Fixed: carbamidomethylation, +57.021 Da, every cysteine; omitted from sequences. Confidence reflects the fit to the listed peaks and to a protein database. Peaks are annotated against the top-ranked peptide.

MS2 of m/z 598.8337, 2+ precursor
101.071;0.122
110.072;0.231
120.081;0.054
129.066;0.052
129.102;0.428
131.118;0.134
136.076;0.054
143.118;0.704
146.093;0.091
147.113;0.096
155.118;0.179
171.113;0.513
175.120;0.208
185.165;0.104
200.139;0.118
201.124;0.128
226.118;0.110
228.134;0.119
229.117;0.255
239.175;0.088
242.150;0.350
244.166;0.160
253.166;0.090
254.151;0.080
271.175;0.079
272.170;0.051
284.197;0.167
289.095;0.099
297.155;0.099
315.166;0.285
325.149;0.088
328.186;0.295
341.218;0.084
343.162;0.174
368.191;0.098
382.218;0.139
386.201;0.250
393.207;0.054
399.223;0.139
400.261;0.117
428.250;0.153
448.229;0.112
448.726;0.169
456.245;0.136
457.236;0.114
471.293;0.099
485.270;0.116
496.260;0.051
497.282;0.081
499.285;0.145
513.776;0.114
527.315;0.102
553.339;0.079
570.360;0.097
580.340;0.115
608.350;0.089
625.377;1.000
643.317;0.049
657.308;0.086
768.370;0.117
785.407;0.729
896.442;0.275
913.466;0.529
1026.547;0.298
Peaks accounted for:
m/z 147.113: y1
m/z 244.166: y2
m/z 400.261: y3
m/z 625.377: y5
m/z 785.407: y6
m/z 393.207: y6^2
m/z 913.466: y7
m/z 457.236: y7^2
m/z 1026.547: y8
m/z 513.776: y8^2
m/z 171.113: b2
m/z 284.197: b3
m/z 129.102: y1-H2O
m/z 608.350: y5-NH3
m/z 768.370: y6-NH3
m/z 896.442: y7-NH3
m/z 448.726: y7-NH3^2
m/z 143.118: a2
m/z 226.118: int PQ
m/z 242.150: int IQ
m/z 289.095: int QC
m/z 341.218: int VIQ
m/z 382.218: int PQR
m/z 101.071: immonium Q
Leading candidate: AVIQCPQRPK (confidence 99%)
Molecular formula: C51H89N17O14S
Theoretical neutral mass: 1195.6496 Da
Matched intensity: 57%
Bond coverage: 7 of 9
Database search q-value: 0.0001
Precursor neutral mass: 1195.653 Da

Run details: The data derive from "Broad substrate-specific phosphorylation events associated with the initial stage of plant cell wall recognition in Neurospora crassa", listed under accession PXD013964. The sample was prepared from Neurospora crassa. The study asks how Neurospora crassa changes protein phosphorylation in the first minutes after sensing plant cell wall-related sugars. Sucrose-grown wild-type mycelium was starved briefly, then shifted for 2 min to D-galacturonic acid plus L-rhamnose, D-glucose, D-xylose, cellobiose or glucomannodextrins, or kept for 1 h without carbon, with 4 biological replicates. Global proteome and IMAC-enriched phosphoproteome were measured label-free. The digesting enzyme was trypsin. Measured on Q Exactive.